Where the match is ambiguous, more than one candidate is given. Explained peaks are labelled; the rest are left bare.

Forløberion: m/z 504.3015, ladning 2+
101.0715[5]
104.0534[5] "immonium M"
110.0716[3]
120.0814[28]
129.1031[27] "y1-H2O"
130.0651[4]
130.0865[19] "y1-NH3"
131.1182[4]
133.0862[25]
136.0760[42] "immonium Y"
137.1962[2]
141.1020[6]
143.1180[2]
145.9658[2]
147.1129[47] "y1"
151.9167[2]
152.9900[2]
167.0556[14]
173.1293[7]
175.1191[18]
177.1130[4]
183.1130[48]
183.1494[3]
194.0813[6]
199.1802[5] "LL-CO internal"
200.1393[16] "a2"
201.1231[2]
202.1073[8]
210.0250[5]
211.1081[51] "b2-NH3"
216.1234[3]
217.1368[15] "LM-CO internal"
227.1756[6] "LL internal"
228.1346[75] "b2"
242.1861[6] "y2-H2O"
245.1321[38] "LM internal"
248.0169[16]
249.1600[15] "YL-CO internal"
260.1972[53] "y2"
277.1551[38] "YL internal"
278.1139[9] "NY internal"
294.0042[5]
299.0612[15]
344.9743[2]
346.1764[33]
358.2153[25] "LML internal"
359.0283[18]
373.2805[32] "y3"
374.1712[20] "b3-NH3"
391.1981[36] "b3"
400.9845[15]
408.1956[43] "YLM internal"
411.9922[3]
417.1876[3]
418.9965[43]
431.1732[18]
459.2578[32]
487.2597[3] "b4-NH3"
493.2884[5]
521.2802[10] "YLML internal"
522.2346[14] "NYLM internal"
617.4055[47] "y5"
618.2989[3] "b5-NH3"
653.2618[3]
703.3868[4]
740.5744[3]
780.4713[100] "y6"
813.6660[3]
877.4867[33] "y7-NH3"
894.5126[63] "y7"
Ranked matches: {"LNYLMLLK": 0.99}
Molecular formula: C48H82N10O11S
Theoretical neutral mass: 1006.5885 Da
Mass error: -0.1 ppm
Share of listed intensity explained: 68%
Protein match: Acireductone dioxygenase (Fe(2+)-requiring) (Tb04.5D20.430, Q57UT9)
Location: 262-269
Species: Trypanosoma brucei
Residues whose order the peaks leave open: L4-M5

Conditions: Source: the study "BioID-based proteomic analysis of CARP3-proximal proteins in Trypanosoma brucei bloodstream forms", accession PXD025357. The sample comes from Trypanosoma brucei. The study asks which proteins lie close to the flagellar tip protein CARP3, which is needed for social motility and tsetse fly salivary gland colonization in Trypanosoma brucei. The sample: material: cells; time: bloodstream form. The peptides come from proteins digested with trypsin. Instrument used: Q Exactive. Note that fragments of known charge are reported as if singly charged.